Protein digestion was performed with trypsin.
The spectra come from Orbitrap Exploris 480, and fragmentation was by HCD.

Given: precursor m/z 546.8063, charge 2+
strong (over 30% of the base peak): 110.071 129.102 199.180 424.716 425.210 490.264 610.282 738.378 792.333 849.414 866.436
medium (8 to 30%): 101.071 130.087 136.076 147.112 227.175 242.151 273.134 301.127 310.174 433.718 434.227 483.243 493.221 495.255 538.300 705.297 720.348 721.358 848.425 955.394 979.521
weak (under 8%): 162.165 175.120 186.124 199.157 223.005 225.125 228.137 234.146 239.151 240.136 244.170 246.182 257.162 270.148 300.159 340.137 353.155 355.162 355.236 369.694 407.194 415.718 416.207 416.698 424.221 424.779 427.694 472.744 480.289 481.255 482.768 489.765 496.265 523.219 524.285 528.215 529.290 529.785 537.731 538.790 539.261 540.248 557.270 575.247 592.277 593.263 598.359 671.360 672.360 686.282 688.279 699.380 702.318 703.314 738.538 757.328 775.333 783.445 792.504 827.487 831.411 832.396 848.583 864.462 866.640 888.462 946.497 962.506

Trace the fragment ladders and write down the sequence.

Precursor (2+) at m/z 546.8063: neutral mass 1091.598 Da.

y ions read from the C-terminal end; the starting point is water plus a proton (19.018):
y1 147.112: +128.094 = K
y2 310.174: +163.062 = Y
y3 424.221: +114.047 = N
y4 495.255: +71.034 = A
y5 610.282: +115.027 = D
y6 738.378: +128.096 = K
y7 866.436: +128.058 = Q
y8 979.521: +113.085 = L/I
MH+ exceeds the last y ion by 113.08, corresponding to L/I

Here is the b series, read from the N-terminus and starting from a proton (1.007):
b2 227.175: +226.168 = perhaps L/I + L/I
b3 355.236: +128.061 = Q
b5 598.359: +243.123 = maybe D + K, or R + S; order not shown
b7 783.445: +185.086 = maybe A + N, or G + Q; order not shown
b8 946.497: +163.052 = Y
Step from the last b ion to MH+ less water: 128.10 = K

matched_peptide = IIQKDANYK; calculated_mass = 1091.598 Da. The masses do not tell L from I, so that choice is not read from the ladders.

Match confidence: 99%
Fragment annotation:
* 147.112 = y1
* 310.174 = y2
* 424.221 = y3
* 495.255 = y4
* 610.282 = y5
* 738.378 = y6
* 369.694 = y6^2+
* 866.436 = y7
* 433.718 = y7^2+
* 979.521 = y8
* 490.264 = y8^2+
* 227.175 = b2
* 355.236 = b3
* 598.359 = b5
* 783.445 = b7
* 946.497 = b8
* 129.102 = y1-H2O
* 130.087 = y1-NH3
* 407.194 = y3-NH3
* 592.277 = y5-H2O
* 593.263 = y5-NH3
* 721.358 = y6-NH3
* 848.425 = y7-H2O
* 849.414 = y7-NH3
* 424.716 = y7-H2O^2+
* 425.210 = y7-NH3^2+
* 962.506 = y8-NH3
* 481.255 = y8-H2O^2+
* 199.180 = a2
* 538.300 = precursor-NH3^2+
* 242.151 = internal-IQ
* 257.162 = internal-QK
* 101.071 = Q immonium
* 136.076 = Y immonium
Probably co-isolated: HYSPDTNCR, 2+, precursor 546.73. Ions: y1 175.120, b2 301.127, y4 493.221, y6 705.297, y7 792.333, y8 955.394